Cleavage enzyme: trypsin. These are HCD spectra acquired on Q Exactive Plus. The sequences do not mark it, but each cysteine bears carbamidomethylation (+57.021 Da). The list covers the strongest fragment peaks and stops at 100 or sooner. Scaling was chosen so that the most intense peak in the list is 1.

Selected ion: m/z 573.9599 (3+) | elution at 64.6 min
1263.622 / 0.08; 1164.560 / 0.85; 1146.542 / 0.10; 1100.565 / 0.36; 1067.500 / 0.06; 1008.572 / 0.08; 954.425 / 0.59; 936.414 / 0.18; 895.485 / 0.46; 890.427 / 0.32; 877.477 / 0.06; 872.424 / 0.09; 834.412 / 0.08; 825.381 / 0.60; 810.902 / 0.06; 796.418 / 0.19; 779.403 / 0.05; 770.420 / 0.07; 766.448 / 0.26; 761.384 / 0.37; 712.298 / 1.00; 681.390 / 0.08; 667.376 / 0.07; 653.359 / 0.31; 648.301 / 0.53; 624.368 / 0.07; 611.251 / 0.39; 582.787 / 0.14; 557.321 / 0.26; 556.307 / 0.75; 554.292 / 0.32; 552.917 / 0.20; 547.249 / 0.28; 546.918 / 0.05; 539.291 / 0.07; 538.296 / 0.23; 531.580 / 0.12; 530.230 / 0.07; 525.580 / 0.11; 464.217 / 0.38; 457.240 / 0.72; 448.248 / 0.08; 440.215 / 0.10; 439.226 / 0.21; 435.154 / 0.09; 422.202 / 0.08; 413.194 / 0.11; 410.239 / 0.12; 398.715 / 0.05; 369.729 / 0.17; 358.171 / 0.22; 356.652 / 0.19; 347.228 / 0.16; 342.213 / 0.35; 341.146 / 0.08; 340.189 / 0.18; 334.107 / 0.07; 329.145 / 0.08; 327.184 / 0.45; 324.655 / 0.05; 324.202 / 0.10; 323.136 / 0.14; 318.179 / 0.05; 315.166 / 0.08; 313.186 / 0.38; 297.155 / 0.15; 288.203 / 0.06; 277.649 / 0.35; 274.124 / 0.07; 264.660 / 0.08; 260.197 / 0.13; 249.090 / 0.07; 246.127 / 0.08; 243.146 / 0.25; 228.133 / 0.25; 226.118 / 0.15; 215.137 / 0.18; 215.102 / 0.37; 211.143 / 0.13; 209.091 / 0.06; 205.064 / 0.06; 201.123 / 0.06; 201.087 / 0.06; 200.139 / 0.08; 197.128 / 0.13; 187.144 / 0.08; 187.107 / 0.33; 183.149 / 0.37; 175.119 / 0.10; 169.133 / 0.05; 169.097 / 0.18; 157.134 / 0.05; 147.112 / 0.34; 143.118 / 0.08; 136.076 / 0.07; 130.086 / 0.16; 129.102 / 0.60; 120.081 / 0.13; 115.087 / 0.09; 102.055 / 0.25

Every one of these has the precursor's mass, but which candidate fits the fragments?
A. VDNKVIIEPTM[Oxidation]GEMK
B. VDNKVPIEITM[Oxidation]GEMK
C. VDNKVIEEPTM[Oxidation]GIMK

Candidate B: VDNKVPIEITM[Oxidation]GEMK.

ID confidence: high
Assignments: E immonium (102.055), y1-H2O (129.102), y1-NH3 (130.086), y1 (147.112), int. VP-CO (169.133), int. PI-CO (183.149), a2 (187.107), int. IT-CO (187.144), int. VP (197.128), int. M[Oxidation]G (205.064), int. PI (211.143), b2 (215.102), int. IT (215.137), int. NK (243.146), int. TM[Oxidation] (249.090), b6-H2O++ (318.179), y6-CH4SO++ (324.655), b6++ (327.184), b3 (329.145), int. M[Oxidation]GE (334.107), int. NKV (342.213), y6++ (356.652), int. DNK (358.171), y7++ (413.194), int. TM[Oxidation]GE (435.154), b4-H2O (439.226), b4-NH3 (440.215), b8++ (448.248), b4 (457.240), y4 (464.217), b5-H2O (538.296), y5-CH4SO (547.249), b5 (556.307), y10++ (582.787), y5 (611.251), y6-CH4SO (648.301), b6 (653.359), y6 (712.298), y7-CH4SO (761.384), b7 (766.448), y14++ (810.902), y7 (825.381), b8-H2O (877.477), y8-CH4SO (890.427), b8 (895.485), y8-H2O (936.414), y8 (954.425), b9 (1008.572), y9 (1067.500), y10-CH4SO (1100.565), y10-H2O (1146.542), y10 (1164.560), y11 (1263.622)